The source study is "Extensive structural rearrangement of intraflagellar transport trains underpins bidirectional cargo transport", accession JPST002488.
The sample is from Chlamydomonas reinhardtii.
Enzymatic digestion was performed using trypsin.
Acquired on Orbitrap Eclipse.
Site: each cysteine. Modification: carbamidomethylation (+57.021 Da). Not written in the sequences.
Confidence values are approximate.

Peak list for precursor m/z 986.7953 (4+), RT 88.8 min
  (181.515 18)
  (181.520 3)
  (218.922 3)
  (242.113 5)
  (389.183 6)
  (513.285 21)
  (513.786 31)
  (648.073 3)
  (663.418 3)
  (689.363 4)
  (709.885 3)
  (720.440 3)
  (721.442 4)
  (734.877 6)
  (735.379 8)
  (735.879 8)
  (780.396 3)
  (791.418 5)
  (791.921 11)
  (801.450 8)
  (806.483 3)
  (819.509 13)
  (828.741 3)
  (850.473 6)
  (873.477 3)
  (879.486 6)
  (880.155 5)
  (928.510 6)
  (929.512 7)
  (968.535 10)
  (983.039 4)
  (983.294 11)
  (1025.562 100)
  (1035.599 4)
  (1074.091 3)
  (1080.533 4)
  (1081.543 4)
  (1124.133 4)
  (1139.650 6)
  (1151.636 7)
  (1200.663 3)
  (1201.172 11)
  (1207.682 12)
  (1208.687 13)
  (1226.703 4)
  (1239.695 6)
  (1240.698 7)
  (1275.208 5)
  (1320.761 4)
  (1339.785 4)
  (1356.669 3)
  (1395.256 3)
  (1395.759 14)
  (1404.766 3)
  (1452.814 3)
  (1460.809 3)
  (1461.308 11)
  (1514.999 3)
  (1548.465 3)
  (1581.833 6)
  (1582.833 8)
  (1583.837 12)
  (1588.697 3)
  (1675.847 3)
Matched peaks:
mz,ion
928.510,y8
1025.562,y9 +P
513.285,y9^2
1239.695,y11 +TL
689.363,b6
1080.533,b9 +YDI
734.877,b12^2 +FQL
1581.833,b13 +L
791.418,b13^2
1200.663,b21^2
1395.256,b25-17^2
663.418,internal-PPKLQV
735.379,b12^2 13C
735.879,b12^2 13C2
929.512,y8 13C
1081.543,b9 13C
1240.698,y11 13C
1582.833,b13 13C
1583.837,b13 13C2
Ranking:
- GFKDQIYDIFQLLPPKLQVGVFSATLPPEALEITR	0.60
Precursor neutral mass: 3943.152 Da